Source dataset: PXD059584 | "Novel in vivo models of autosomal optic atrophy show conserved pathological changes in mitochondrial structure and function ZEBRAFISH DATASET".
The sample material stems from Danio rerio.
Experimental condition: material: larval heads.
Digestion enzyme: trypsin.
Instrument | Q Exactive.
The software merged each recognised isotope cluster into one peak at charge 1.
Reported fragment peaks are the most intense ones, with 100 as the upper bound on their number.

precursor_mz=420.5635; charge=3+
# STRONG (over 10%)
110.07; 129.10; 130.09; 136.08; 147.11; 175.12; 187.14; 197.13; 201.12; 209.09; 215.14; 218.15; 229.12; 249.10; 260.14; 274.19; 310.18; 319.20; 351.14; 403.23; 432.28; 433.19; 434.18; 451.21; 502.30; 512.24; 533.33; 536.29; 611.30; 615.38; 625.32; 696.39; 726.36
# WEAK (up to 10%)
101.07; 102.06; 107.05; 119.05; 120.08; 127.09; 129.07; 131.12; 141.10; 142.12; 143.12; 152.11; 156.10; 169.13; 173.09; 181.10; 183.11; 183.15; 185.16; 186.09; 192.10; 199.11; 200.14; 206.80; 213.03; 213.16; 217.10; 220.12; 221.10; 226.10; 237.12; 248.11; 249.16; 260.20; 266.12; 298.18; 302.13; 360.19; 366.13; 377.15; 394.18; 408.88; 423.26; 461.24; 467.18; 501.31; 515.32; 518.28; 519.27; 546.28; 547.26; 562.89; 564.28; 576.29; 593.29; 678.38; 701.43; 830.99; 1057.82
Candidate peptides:
#1 QHQGIYTLTAK (99%)
Modified residues: none | Chemical formula: C56H90N16O17 | Calculated monoisotopic mass: 1258.6670 Da | Precursor error: +1.3 ppm | Backbone bonds with an ion: 9 of 10 | Source protein: Titin isoform X1 (ttn.2, A0AC58GHF7) | Location: 15284-15294 | Protein's organism: Danio rerio | Observed mass: 1258.669 Da | Order not fixed by the main ion series: Q1-H2
Peak identities: [(136.08, "imm Y"), (201.12, "y2-NH3"), (129.10, "y1-H2O"), (147.11, "y1"), (319.20, "y3"), (533.33, "y5"), (434.18, "b4-NH3"), (187.14, "internal-TL-CO"), (696.39, "y6"), (110.07, "imm H"), (249.10, "b2-NH3"), (130.09, "y1-NH3"), (215.14, "internal-TL"), (536.29, "a5"), (451.21, "b4"), (218.15, "y2"), (432.28, "y4"), (433.19, "b4-H2O"), (197.13, "internal-TL-H2O"), (248.11, "b2-H2O"), (377.15, "b3-NH3"), (564.28, "b5"), (547.26, "b5-NH3"), (546.28, "b5-H2O"), (101.07, "a1"), (266.12, "b2"), (515.32, "y5-H2O"), (678.38, "y6-H2O"), (394.18, "b3"), (226.10, "b4 2+"), (217.10, "b4-H2O 2+"), (200.14, "y2-H2O"), (173.09, "internal-TA"), (186.09, "internal-QG")]